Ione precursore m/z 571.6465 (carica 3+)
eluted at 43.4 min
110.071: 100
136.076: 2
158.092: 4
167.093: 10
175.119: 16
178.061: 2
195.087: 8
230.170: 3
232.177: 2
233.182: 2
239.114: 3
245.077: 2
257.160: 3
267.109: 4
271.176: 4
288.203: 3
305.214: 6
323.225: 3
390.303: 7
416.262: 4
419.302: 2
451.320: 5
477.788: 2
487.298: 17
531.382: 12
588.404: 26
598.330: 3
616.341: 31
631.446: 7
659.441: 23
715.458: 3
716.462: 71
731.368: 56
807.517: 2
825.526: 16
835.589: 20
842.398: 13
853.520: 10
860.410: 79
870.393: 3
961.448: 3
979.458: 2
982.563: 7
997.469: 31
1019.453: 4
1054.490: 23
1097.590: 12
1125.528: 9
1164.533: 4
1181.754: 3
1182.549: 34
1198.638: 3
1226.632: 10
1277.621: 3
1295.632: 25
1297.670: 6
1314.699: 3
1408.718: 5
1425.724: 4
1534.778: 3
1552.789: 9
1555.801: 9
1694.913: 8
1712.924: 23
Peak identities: H immonium at 110.071; y1-NH3 at 158.092; int GH-CO at 167.093; y1 at 175.119; int GH at 195.087; int HE-CO at 239.114; int ED at 245.077; int HE at 267.109; y2-NH3 at 271.176; y2 at 288.203; whole tag at 305.214; a1 at 390.303; y3 at 416.262; y4 at 487.298; b2 at 531.382; b3 at 588.404; y5-H2O at 598.330; y5 at 616.341; a4 at 631.446; b4 at 659.441; b5 at 716.462; y6 at 731.368; a6 at 825.526; y7-H2O at 842.398; b6 at 853.520; y7 at 860.410; y8-H2O at 979.458; b7 at 982.563; y8 at 997.469; y9 at 1054.490; b8 at 1097.590; y10 at 1125.528; y11-H2O at 1164.533; y11 at 1182.549; a9 at 1198.638; b9 at 1226.632; y12-H2O at 1277.621; y12 at 1295.632; b10 at 1297.670; b11 at 1425.724; precursor at 1712.924
Top hit: [TMTpro]-LLGAGHEDEAQLR [99%]
Formula: C67[13C]7H122N20[15N]2O24 | Calculated mass: 1711.9178 Da | Share of listed intensity explained: 88% | Bonds covered: 12 of 12 | Source protein: Sharpin (Sharpin, Q9EQL9) | Protein positions: 29-41 | Stretches of unproven order: none

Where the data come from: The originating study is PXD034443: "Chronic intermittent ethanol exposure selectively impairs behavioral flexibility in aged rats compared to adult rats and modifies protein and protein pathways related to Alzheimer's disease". Organism(s): Rattus norvegicus. Recorded for this sample: material: hippocampus; time: aged (70 weeks old at start); tmt mix: ethanol gavage and water gavage rats; fraction: 22. The protein sample was treated with trypsin for digestion. The mass spectrometer was Q Exactive HF.